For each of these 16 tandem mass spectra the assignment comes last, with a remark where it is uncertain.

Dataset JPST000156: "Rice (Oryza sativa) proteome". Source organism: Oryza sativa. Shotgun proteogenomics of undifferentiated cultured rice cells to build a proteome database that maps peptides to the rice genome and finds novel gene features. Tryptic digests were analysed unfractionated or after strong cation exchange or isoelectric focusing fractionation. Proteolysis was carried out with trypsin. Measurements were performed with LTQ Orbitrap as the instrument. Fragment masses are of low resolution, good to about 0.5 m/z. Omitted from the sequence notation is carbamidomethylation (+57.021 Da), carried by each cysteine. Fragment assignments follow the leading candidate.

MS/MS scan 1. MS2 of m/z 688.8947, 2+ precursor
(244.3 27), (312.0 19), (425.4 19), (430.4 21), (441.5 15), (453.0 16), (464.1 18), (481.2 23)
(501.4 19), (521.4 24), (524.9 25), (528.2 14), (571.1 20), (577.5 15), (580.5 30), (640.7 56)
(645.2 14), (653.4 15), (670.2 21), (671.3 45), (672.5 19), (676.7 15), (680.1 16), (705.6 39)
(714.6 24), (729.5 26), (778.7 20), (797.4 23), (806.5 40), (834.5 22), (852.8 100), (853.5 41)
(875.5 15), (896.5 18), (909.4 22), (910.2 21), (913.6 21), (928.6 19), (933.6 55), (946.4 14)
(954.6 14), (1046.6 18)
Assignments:
mz,ion
244.3,y2+ +PK
797.4,y7+
896.5,y8+ +V
481.2,b4+
580.5,b5+ +V
806.5,b7+ +LL
571.1,y5+ or y10-H2O++
680.1,precursor-H2O++
ID: FAYVVLLPTEPK (35%)
Precursor neutral mass: 1375.775 Da

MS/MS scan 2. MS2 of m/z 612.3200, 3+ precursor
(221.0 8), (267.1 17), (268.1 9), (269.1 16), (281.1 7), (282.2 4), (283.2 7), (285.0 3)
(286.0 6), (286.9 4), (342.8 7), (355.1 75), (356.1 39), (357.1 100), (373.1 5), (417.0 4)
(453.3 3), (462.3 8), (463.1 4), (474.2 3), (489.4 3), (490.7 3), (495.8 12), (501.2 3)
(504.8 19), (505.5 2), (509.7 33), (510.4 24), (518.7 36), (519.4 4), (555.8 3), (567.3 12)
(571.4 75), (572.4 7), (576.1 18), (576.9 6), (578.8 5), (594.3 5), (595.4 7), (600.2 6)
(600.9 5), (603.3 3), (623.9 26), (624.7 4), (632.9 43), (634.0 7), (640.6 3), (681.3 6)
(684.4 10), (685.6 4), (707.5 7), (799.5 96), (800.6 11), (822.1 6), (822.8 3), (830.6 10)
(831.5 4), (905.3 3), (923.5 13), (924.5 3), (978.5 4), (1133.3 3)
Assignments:
mz,ion
474.2,y3+ +WLR
571.4,y4+ +P
684.4,y5+ +L
342.8,y5++
799.5,y6+ +D
594.3,b6+
707.5,b7+ +L
923.5,b9+ +DT
462.3,b9++
518.7,b10++ +I
632.9,b12++ +DL
509.7,b10-H2O++
567.3,b11-H2O++
623.9,b12-H2O++
576.1,b11++ or b6-H2O+
572.4,y4+ M+1
685.6,y5+ M+1
800.6,y6+ M+1
924.5,b9+ M+1
ID: AAQHDALDTIDLPWLR (95%)
Precursor mass error: +0.4 ppm
Matched intensity: 47%
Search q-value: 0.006
Precursor neutral mass: 1833.938 Da

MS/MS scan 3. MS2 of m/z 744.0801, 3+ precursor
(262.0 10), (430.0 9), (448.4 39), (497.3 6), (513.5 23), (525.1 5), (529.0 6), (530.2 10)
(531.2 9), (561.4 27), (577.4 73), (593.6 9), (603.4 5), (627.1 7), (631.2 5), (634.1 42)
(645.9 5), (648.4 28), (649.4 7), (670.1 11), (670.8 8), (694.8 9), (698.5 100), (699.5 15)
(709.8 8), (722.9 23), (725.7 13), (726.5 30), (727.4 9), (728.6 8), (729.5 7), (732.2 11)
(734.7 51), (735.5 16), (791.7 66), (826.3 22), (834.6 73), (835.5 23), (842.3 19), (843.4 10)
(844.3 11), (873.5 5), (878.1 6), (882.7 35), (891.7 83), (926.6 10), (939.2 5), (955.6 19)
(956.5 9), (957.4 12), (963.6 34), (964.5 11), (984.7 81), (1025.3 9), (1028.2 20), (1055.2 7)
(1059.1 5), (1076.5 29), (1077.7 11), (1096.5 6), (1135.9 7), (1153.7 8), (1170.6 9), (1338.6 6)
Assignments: nothing assigned
ID: no confident match
Precursor neutral mass: 2229.218 Da

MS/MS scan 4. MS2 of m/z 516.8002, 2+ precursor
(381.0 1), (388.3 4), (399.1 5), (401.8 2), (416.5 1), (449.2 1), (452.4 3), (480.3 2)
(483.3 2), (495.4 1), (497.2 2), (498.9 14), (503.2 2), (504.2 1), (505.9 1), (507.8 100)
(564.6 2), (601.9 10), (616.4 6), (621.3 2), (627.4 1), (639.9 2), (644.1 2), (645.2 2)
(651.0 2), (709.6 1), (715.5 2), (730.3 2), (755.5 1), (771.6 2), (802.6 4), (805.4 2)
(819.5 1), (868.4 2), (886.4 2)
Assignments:
mz,ion
388.3,y3+ +KLK
616.4,y5+ +LD
802.6,y7+ +SV
401.8,y7++
452.4,y8++ +T
399.1,b4-H2O+
507.8,precursor-H2O++
ID: ETSVLDKLK (99%)
Precursor mass error: -0.4 ppm
Matched intensity: 65%
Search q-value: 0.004
Precursor neutral mass: 1031.586 Da

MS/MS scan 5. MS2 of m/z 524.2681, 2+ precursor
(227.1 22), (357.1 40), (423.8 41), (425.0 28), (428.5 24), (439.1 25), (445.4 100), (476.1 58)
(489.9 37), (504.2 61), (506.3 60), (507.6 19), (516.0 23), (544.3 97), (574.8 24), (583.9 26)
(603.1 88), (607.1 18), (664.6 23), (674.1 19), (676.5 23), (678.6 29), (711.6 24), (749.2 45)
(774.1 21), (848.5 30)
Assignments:
mz,ion
516.0,y6+
674.1,b8+
603.1,y7+ or b7+
ID: RGSSGSAAAAGR (60%)
Precursor neutral mass: 1046.522 Da

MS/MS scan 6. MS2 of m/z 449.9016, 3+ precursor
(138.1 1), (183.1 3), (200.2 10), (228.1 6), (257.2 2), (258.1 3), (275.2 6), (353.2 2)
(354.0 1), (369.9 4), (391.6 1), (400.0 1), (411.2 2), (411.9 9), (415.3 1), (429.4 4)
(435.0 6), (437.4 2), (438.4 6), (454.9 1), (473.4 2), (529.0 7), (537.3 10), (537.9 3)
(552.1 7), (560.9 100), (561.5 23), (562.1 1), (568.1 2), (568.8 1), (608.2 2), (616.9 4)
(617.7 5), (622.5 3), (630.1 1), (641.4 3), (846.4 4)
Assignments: nothing assigned
ID: no reliable match
Precursor neutral mass: 1346.683 Da

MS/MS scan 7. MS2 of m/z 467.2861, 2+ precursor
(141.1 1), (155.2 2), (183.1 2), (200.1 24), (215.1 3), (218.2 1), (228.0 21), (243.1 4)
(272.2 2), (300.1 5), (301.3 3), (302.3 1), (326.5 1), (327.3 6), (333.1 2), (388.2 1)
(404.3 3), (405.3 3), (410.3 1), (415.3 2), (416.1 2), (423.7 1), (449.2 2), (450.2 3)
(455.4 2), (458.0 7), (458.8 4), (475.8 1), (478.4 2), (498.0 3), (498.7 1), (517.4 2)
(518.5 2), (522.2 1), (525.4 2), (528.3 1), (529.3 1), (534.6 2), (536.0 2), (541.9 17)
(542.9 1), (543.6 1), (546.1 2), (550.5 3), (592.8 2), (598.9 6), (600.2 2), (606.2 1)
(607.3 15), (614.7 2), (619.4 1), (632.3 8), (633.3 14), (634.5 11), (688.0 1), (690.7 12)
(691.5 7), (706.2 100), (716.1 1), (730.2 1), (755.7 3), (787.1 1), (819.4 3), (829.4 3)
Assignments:
mz,ion
607.3,y5+
706.2,y6+ +V
819.4,y7+ +I
228.0,b2+ +NI
200.1,a2+ or y2-H2O+
ID: NIVEFIAK (80%)
Precursor neutral mass: 932.558 Da

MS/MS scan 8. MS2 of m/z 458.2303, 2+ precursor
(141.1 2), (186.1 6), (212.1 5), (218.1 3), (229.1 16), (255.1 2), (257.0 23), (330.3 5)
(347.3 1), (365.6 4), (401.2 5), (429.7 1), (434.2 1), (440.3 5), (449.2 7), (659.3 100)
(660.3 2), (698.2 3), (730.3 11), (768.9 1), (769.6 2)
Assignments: nothing assigned
ID: unassigned
Precursor neutral mass: 914.446 Da

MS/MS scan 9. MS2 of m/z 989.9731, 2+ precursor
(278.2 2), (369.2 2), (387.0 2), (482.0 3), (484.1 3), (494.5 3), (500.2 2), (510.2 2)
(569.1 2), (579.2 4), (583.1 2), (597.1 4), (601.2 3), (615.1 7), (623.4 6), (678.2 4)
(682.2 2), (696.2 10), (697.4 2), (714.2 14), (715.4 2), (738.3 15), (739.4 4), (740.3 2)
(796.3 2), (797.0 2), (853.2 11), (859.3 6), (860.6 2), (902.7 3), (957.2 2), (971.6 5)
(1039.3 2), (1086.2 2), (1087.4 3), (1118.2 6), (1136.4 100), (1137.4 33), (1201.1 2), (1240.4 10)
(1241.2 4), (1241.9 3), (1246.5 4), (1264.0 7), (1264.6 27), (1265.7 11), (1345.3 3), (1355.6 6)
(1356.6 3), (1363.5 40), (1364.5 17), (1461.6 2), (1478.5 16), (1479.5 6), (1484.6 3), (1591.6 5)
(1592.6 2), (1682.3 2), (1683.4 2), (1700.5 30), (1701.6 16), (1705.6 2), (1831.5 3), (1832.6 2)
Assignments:
mz,ion
278.2,y2+ +MK
738.3,y6+
853.2,y7+ +D
1136.4,y9+ +PW
1264.6,y10+ +K
1363.5,y11+ +V
682.2,y11++
1478.5,y12+ +D
1591.6,y13+ +L
387.0,b4+
500.2,b5+ +L
615.1,b6+ +D
714.2,b7+ +V
1240.4,b11+
1355.6,b12+ +D
1484.6,b13+ +E
1700.5,b15+ +TD
1118.2,y9-H2O+
1246.5,y10-H2O+
1461.6,y12-NH3+
369.2,b4-H2O+
482.0,b5-H2O+
597.1,b6-H2O+
696.2,b7-H2O+
715.4,b7+ M+1
739.4,y6+ M+1
1137.4,y9+ M+1
1241.2,b11+ M+1
1265.7,y10+ M+1
1356.6,b12+ M+1
1364.5,y11+ M+1
1479.5,y12+ M+1
1592.6,y13+ M+1
1701.6,b15+ M+1
ID: SSVLLDVKPWDDETDMK picked at isotope +1 (90%)
Matched intensity: 83%
Precursor neutral mass: 1977.932 Da (M+1 peak)

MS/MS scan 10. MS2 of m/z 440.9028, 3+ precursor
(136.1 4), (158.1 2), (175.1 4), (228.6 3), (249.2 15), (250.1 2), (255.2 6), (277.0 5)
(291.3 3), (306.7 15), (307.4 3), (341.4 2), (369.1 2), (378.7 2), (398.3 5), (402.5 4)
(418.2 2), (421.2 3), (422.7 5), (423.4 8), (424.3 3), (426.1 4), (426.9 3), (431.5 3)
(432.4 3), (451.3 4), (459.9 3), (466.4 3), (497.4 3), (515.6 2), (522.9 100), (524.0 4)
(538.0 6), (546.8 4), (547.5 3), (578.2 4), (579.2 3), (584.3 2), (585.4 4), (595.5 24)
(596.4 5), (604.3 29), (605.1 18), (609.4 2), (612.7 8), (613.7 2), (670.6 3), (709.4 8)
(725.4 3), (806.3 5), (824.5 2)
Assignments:
mz,ion
398.3,y4+
497.4,y5+ +V
522.9,y10++
604.3,y11++ +Y
578.2,b5+
725.4,b6+ +F
824.5,b7+ +V
595.5,y11-H2O++
249.2,a2+ or y5++
136.1,imm Y
ID: LYSDVFVVGGHK (95%)
Precursor mass error: -0.6 ppm
Matched intensity: 52%
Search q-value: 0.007
Precursor neutral mass: 1319.687 Da

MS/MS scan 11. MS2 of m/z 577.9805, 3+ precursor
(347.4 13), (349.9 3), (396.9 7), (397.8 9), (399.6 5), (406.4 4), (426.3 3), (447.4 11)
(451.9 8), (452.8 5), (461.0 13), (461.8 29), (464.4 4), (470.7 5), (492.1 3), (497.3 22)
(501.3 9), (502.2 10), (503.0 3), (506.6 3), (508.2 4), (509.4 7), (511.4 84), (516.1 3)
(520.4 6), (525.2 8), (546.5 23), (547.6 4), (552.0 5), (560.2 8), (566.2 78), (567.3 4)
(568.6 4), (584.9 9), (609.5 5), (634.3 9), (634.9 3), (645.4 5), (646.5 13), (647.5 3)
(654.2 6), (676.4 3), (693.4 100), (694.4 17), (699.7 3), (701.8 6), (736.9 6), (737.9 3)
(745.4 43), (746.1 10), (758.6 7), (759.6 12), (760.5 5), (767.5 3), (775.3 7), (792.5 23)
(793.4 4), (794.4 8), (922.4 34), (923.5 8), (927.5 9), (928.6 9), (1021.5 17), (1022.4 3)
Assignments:
mz,ion
447.4,y4+
546.5,y5+ +V
693.4,y6+ +F
347.4,y6++
792.5,y7+ +V
461.0,y8++ +Q
525.2,y9++ +E
609.5,y11++ +PA
745.4,y14++ +SGK
520.4,b10++
794.4,b8-H2O+
397.8,b8-H2O++
461.8,b9-H2O++
511.4,b10-H2O++
584.9,b11-H2O++
497.3,b5-H2O+ or y14+++
547.6,y5+ M+1
694.4,y6+ M+1
793.4,y7+ M+1
ID: ELSGKPAEQVFVNSVK (99%)
Precursor mass error: -0.4 ppm
Matched intensity: 54%
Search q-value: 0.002
Precursor neutral mass: 1730.920 Da

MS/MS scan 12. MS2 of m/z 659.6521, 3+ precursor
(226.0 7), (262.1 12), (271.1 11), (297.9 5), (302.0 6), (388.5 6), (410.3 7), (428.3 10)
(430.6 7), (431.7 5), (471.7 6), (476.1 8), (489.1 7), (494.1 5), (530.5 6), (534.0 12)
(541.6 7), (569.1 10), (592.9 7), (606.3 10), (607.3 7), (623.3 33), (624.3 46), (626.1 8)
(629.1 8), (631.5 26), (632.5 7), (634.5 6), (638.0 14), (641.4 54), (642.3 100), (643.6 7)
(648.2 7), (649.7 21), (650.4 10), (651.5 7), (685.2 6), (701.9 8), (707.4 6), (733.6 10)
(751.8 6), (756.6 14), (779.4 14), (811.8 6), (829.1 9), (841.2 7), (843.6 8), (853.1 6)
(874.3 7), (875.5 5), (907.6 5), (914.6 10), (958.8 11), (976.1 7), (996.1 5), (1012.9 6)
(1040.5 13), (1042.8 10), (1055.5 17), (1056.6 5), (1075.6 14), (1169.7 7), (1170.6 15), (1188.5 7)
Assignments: nothing assigned
ID: no reliable match
Precursor neutral mass: 1975.934 Da

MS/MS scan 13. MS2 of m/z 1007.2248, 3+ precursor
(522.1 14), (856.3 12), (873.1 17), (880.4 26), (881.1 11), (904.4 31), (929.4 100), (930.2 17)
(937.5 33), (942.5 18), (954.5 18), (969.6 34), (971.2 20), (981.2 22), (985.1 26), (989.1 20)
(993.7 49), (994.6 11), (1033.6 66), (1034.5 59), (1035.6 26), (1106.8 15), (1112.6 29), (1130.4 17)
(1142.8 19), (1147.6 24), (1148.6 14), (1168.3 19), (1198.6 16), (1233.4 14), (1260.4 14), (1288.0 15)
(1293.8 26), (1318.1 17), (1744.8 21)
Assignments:
mz,ion
937.5,y8+
1034.5,y9+ +P
1147.6,y10+ +I
969.6,y18++
1033.6,y19++ +K
954.5,b9+
1293.8,b13+
880.4,b17++
993.7,b19++ +II
985.1,b19-NH3++ or b19-H2O++
1035.6,y9+ M+1
1148.6,y10+ M+1
ID: LLNNVSSLLKPGGYFVGIIPDSSTIWTK (90%)
Precursor mass error: +3.2 ppm
Matched intensity: 45%
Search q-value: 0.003
Precursor neutral mass: 3018.653 Da

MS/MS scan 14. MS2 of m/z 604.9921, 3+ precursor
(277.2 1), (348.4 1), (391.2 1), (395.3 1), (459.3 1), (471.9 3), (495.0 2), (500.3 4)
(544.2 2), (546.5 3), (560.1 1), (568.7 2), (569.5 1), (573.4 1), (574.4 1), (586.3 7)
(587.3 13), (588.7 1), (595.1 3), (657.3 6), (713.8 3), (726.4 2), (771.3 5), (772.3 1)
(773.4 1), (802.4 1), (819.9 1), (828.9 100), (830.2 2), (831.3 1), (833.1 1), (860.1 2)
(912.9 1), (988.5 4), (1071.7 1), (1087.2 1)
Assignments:
mz,ion
587.3,y5+
471.9,y9++
828.9,y16++
657.3,b13++
713.8,b14++ +I
ID: RLSLENTGIGKGSIPDR (75%)
Precursor neutral mass: 1811.954 Da

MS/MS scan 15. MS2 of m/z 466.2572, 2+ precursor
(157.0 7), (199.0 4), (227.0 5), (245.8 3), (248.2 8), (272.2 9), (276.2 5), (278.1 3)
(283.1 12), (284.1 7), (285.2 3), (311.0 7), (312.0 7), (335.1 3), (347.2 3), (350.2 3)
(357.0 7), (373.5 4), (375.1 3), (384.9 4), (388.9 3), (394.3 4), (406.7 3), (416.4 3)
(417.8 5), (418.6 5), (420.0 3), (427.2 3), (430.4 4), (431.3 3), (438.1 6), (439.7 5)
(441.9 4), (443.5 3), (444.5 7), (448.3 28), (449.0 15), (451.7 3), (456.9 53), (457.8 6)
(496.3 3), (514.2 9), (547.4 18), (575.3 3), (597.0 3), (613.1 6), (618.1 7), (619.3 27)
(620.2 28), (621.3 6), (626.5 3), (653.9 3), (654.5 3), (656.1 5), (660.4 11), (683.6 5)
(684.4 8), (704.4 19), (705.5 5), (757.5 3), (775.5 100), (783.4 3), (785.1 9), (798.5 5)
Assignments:
mz,ion
248.2,y2+ +TK
347.2,y3+ +V
547.4,y5+ +EA
660.4,y6+ +L
775.5,y7+ +D
157.0,b2+ +GV
272.2,b3+ +D
514.2,b5+ +LE
684.4,b7+ +AV
496.3,b5-H2O+
456.9,precursor-H2O++
ID: GVDLEAVTK (99%)
Precursor mass error: -2.5 ppm
Matched intensity: 41%
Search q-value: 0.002
Precursor neutral mass: 930.500 Da

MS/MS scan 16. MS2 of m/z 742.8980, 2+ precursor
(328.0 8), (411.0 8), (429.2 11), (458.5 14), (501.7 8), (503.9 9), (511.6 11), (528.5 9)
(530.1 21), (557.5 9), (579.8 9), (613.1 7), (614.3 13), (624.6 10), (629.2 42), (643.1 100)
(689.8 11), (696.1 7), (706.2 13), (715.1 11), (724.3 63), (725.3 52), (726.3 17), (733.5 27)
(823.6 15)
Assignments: nothing assigned
ID: no reliable match
Precursor neutral mass: 1483.781 Da